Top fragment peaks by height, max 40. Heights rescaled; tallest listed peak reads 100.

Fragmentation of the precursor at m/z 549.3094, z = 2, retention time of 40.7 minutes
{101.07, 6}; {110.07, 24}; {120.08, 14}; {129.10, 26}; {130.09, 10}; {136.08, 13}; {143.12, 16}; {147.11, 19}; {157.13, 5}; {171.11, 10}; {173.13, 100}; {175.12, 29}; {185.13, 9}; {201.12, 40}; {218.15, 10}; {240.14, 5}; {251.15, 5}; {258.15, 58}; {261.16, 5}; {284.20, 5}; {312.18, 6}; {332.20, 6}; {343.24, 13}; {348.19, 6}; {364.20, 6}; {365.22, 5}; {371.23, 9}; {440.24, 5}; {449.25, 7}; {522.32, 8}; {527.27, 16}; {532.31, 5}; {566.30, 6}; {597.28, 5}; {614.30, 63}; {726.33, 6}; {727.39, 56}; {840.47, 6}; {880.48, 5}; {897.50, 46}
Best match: SLGLLSSQHR 99%
Calculated mass: 1096.5989 Da
Species: Candida albicans
Neutral mass: 1096.604 Da
Stretches of unproven order: S1-L2
Labelled peaks:
175.12: y1 +R
312.18: y2 +H
440.24: y3 +Q
527.27: y4 +S
614.30: y5 +S
727.39: y6 +L
364.20: y6²⁺
840.47: y7 +L
897.50: y8 +G
449.25: y8²⁺
201.12: b2 +SL
258.15: b3 +G
371.23: b4 +L
597.28: y5-NH3
880.48: y8-NH3
240.14: b3-H2O
173.13: a2
343.24: a4
143.12: int LG-CO
171.11: int LG
284.20: int LGL
101.07: immonium Q
110.07: immonium H

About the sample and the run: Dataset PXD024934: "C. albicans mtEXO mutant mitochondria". Source organism: Candida albicans. Sample conditions: material: isolated mitochondria; extract: FASP trypsin digest. Proteolysis: trypsin. These are HCD spectra acquired on LTQ Orbitrap Elite.